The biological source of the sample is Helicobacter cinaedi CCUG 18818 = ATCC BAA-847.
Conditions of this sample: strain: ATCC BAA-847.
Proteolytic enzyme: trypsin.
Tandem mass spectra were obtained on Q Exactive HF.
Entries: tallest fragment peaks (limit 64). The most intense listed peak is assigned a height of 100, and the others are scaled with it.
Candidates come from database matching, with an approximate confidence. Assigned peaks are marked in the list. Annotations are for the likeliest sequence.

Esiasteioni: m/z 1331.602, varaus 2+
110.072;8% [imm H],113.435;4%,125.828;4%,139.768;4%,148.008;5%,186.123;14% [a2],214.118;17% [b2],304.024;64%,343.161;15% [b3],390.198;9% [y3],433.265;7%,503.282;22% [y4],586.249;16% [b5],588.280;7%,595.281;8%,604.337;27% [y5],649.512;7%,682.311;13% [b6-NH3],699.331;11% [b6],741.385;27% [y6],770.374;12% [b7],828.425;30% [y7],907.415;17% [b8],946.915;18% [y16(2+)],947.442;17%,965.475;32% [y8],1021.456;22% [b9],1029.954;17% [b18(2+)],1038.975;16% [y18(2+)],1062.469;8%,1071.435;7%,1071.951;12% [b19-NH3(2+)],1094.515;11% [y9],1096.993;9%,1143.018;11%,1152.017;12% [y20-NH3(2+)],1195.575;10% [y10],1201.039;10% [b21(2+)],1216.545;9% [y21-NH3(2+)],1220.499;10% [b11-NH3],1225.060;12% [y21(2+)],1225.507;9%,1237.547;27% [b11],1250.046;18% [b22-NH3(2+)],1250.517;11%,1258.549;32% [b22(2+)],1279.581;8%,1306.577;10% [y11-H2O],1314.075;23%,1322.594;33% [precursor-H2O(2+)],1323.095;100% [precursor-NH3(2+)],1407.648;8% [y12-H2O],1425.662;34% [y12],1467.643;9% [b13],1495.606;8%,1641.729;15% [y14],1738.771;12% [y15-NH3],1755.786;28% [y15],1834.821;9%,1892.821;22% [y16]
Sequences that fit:
1. NVEQDLAHNTDTETEHSHTLQDK | confident
Chemical formula: C108H168N34O45 | Matched intensity: 77% | Bonds covered: 18 of 22 | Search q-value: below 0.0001 | Residues the ladder does not order: N1-V2, Q4-D5, T10-D11, T12-E13